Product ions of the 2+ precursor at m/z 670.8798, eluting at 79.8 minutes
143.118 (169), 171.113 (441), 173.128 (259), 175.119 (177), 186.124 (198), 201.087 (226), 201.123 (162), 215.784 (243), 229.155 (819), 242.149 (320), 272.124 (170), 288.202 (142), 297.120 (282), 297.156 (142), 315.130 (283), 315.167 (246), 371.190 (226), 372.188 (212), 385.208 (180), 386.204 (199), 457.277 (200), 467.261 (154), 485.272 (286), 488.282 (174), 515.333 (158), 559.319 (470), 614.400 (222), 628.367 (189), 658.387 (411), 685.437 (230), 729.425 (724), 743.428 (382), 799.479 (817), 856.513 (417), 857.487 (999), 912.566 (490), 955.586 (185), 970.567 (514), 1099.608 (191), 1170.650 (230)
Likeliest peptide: VAAELQAVAAELR
Confidence: 0.99
Monoisotopic mass: 1339.7460 Da | Share of listed intensity explained: 46% | Backbone bonds with an ion: 10 of 12 | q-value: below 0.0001 | Protein: Muellerian-inhibiting factor (AMH, P03972) | Location: 394-406 | Observed mass: 1339.745 Da
Assigned peaks: a2 at 143.118, b2 at 171.113, y1 at 175.119, int(AE) at 201.087, b3 at 242.149, int(AAE) at 272.124, y2 at 288.202, b4 at 371.190, int(AAEL) at 385.208, y4 at 488.282, y5 at 559.319, y6 at 658.387, y7 at 729.425, y8 at 857.487, y9 at 970.567, y10 at 1099.608, y11 at 1170.650
Likely also present: LGGSAVISLEGKPL/2 at m/z 670.89, with y2 at 229.155, b4 at 315.167, b5 at 386.204, b6 at 485.272, y7 at 743.428, y8 at 856.513, y9 at 955.586

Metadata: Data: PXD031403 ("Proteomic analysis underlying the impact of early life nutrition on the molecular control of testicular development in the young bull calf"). The material is from Bos taurus. Recorded for this sample: material: testes parenchyma. The sample was digested using trypsin. The peptide ions were fragmented by HCD; the mass spectrometer was Q Exactive.